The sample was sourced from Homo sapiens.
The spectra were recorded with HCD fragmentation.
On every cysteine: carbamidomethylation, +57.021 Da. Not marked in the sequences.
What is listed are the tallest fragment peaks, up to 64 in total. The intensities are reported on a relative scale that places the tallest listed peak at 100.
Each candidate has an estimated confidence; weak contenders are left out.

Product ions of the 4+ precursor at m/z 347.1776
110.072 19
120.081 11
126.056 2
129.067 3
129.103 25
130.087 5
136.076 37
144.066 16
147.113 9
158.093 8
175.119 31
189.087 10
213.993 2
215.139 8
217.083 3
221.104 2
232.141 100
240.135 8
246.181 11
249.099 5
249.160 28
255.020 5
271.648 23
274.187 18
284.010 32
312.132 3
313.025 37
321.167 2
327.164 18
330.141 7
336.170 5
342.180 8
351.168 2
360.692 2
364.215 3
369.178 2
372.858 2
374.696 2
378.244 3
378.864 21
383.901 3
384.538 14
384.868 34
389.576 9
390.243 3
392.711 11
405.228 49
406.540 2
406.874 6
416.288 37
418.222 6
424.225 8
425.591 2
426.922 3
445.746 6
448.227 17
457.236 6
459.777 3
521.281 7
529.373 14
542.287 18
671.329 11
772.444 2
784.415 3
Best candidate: DTQKELEHMVR - very strong, 99%
Formula: C57H96N18O20S; Calculated mass: 1384.6769 Da; Error: +3.2 ppm; Intensity explained: 33%; Species: Homo sapiens; Precursor neutral mass: 1384.681 Da; Order not shown by the fragments: none
Annotated peaks: y1 (175.119) | y2 (274.187) | y3 (405.228) | y4 (542.287) | y4^2 (271.648) | y5 (671.329) | y5^2 (336.170) | y6 (784.415) | y6^2 (392.711) | y7^2 (457.236) | y8^2 (521.281) | y10^3 (424.225) | b2 (217.083) | y1-NH3 (158.093) | y5-H2O^2 (327.164) | y7-H2O^2 (448.227) | a2 (189.087) | immonium H (110.072)